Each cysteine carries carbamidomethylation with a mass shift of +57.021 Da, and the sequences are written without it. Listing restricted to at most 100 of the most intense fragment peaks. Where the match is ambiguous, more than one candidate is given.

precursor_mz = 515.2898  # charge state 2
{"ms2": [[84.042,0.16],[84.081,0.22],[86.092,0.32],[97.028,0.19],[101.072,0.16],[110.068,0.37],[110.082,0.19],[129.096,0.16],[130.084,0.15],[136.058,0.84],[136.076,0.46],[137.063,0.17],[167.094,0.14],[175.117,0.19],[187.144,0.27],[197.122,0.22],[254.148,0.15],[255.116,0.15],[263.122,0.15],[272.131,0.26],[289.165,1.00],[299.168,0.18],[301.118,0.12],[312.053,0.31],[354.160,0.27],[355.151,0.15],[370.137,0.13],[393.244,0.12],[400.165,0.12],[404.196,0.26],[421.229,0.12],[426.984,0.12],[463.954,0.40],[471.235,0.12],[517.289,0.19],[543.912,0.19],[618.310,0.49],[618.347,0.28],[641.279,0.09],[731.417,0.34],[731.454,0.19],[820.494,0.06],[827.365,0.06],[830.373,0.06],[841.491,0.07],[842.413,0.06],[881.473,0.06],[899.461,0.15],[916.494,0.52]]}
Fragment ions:
y1 +R	175.12
y2 +N	289.17
y3 +D	404.20
y5 +TL	618.31
y6 +L	731.42
y8 +GQ	916.49
b3 +IGQ	299.17
y2-NH3	272.13
y7-H2O++	421.23
y8-NH3	899.46
immonium Q	101.07
Peptide: IGQLTLDNR
Posterior probability: 0.99
PTMs: none
Elemental formula: C43H76N14O15
Calculated monoisotopic mass: 1028.5615 Da
Error: +3.5 ppm
Matched intensity: 33%
Bonds covered: 6 of 8
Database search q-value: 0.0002
Neutral mass: 1028.565 Da

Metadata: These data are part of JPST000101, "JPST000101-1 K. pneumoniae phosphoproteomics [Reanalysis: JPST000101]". The analysed material came from Klebsiella pneumoniae. Recorded for this sample: extract: phosphopeptide enrichment. Proteins were proteolysed with trypsin. Spectra were acquired on TripleTOF 5600.